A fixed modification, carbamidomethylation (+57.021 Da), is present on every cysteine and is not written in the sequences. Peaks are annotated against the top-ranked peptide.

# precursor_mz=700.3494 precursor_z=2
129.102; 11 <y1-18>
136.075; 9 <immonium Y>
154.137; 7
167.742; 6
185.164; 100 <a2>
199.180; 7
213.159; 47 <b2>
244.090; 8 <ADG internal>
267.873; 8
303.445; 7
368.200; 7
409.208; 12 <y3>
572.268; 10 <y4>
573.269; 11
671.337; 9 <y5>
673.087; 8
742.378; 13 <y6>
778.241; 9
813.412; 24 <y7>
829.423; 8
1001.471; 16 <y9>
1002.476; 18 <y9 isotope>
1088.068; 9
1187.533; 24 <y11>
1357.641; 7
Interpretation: LVADGMAAVYDFK
Estimated probability: 0.99
Mods: none
Calculated monoisotopic mass: 1398.6853 Da
Precursor mass error: -0.8 ppm
Backbone bonds with an ion: 7 of 12
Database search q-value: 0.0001
Protein's organism: Mycolicibacterium smegmatis

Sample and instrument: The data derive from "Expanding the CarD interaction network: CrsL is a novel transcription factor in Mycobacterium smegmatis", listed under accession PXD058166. Source organism: Mycolicibacterium smegmatis. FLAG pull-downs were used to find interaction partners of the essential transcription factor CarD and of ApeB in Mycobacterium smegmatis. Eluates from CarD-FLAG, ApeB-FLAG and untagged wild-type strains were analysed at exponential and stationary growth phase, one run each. Conditions of this sample: material: cells; genotype: ApeB-FLAG; treatment: anhydrotetracycline induction; dose: 10 ng/mL anhydrotetracycline; time: stationary phase (24 h); medium: Middlebrook 7H9 with 0.2% glycerol and 0.05% Tween 80; extract: anti-FLAG immunoprecipitation eluate. Proteins were cut into peptides with trypsin. Spectra from Orbitrap Fusion Lumos, fragmentation method HCD.